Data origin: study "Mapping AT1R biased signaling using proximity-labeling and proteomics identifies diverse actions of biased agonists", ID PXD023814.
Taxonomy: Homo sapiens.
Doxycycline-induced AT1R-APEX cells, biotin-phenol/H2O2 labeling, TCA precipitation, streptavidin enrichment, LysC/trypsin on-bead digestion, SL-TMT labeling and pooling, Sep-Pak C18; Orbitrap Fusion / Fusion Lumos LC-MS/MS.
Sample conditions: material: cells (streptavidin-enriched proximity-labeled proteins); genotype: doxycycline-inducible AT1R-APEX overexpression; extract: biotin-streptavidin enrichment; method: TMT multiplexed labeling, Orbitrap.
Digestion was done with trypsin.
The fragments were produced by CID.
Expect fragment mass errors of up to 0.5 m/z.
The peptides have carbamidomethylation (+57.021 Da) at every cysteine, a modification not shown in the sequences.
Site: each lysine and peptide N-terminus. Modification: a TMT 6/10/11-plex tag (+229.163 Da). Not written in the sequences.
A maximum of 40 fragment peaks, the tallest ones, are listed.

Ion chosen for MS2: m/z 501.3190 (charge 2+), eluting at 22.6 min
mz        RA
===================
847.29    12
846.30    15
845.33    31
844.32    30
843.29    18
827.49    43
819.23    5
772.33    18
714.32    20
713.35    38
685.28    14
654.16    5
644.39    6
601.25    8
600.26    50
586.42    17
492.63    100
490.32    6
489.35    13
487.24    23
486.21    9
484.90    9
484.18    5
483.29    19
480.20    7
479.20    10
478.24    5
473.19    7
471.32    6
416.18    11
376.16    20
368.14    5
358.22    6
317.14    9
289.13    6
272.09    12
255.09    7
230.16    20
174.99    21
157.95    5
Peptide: VSVAQLR
Confidence: favoured
Measured neutral mass: 1000.623 Da
Peak assignments: 157.95 [y1-NH3] | 174.99 [y1] | 416.18 [y3 or b2] | 487.24 [y4 or a3] | 492.63 [prec-H2O^2] | 586.42 [y5 or b4] | 827.49 [b6]